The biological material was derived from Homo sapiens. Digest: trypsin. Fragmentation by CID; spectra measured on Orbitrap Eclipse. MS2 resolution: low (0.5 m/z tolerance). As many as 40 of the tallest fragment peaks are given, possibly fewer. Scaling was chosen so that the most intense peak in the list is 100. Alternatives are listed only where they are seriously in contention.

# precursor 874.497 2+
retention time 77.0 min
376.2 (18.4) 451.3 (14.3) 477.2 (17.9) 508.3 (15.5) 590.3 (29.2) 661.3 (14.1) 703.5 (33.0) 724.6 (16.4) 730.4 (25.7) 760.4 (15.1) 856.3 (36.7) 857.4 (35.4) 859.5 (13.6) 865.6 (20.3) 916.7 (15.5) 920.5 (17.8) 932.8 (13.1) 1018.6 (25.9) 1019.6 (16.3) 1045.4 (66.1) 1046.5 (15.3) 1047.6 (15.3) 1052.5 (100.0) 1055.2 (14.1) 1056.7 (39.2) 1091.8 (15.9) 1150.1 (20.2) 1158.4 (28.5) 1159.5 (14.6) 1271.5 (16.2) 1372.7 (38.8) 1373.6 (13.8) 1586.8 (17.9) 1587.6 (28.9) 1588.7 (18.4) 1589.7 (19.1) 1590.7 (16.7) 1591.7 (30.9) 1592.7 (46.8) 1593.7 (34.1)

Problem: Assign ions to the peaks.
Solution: 730.4 -> y8, 859.5 -> y9 +E, 1045.4 -> y11 +GE, 1158.4 -> y12 +L, 1372.7 -> y14 +TL, 376.2 -> b1 +[TMTpro]-A, 477.2 -> b2 +T, 590.3 -> b3 +L, 703.5 -> b4 +L, 760.4 -> b5 +G, 1018.6 -> b7 +EE, 1271.5 -> y13 or b10-H2O, 865.6 -> p-H2O(2+), 1019.6 -> b7 13C, 1046.5 -> y11 13C, 1159.5 -> y12 13C, 1373.6 -> y14 13C

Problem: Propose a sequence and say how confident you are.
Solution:
- [TMTpro]-ATLLGEELASAAAAR (prob. 0.99)

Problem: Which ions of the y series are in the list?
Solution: y8, y9, y11, y12 and y14.